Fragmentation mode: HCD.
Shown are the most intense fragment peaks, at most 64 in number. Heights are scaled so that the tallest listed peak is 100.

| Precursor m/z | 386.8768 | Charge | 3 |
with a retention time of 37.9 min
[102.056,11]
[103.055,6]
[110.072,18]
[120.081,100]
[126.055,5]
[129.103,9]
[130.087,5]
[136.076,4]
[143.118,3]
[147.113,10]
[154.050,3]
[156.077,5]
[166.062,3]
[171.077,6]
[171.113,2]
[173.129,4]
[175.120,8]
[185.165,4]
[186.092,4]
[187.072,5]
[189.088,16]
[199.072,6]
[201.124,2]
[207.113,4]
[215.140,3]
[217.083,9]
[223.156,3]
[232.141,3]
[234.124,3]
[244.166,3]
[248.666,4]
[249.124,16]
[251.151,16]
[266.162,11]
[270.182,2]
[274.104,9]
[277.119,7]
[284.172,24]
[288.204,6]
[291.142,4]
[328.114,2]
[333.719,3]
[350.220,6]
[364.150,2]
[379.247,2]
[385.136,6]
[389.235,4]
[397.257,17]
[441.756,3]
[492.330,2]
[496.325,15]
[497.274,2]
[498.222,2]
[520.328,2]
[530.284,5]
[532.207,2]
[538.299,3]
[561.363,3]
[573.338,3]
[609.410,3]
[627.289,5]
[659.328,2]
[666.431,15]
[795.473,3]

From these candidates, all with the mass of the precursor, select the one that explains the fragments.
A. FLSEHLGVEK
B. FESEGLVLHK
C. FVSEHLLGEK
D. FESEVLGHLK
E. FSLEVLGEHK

Answer: B
Matched b and y ions: 1 for A, 12 for B, 1 for C, 8 for D and 3 for E.

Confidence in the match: 0.99
Identified fragments:
y1 +K	147.113
y2 +H	284.172
y3 +L	397.257
y4 +V	496.325
y4++	248.666
y5 +L	609.410
y6 +G	666.431
y6++	333.719
y7 +E	795.473
y8++ +S	441.756
b2 +FE	277.119
b3 +S	364.150
y1-H2O	129.103
y1-NH3	130.087
y2-H2O	266.162
y3-H2O	379.247
y7-H2O++	389.235
y9-H2O++	497.274
b5-H2O	532.207
a2	249.124
internal GL-CO	143.118
internal GL	171.113
internal EG	187.072
internal ES-CO	189.088
internal ES-H2O	199.072
internal ES	217.083
internal LH-CO	223.156
internal LH	251.151
internal GLV	270.182
internal SEG	274.104
internal VLH	350.220
imm. E	102.056
imm. H	110.072
imm. F	120.081